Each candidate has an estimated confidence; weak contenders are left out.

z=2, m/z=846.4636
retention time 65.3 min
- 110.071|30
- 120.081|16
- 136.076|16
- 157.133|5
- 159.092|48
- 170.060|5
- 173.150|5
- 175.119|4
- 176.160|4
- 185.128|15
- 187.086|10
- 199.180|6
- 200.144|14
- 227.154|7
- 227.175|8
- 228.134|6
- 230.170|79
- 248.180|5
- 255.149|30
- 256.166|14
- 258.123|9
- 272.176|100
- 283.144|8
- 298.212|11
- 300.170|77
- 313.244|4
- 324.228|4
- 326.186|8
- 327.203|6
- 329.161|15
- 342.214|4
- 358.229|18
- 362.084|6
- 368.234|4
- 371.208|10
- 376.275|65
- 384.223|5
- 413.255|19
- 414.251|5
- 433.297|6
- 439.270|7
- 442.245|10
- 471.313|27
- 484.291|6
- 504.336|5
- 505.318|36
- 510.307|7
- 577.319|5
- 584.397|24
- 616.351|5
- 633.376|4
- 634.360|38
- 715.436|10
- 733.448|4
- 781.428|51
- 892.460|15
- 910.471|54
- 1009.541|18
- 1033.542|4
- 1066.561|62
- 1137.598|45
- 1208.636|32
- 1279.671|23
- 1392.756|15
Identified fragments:
272.18 a2
230.17 tag ion
300.17 b2
376.28 y1
1066.56 y7
910.47 y5
781.43 y4
159.09 imm(W)
1137.60 y8
634.36 y3
505.32 y2
1208.64 y9
1279.67 y10
413.26 b3
1009.54 y6
120.08 imm(F)
1392.76 y11
185.13 int. LA
892.46 y5-H2O
256.17 int. LAA
298.21 int. LLA
227.18 int. LL
327.20 int. LAAA
228.13 int. AGV
199.18 int. LL-CO
484.29 b4
157.13 int. LA-CO
616.35 y3-H2O
First choice: WLLAAAGVEFEEK[+229.1629]
Match probability: 99%
Alternative assignments: nothing close
Calculated mass: 1690.9133 Da
Error: -0.4 ppm
Bonds covered: 11 of 12
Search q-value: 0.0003
Observed mass: 1690.913 Da
Order not shown by the fragments: W1-L2

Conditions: The sample derives from Mus musculus. The peptides come from proteins digested with trypsin. MS2 spectra: HCD, acquired on Orbitrap Exploris 240.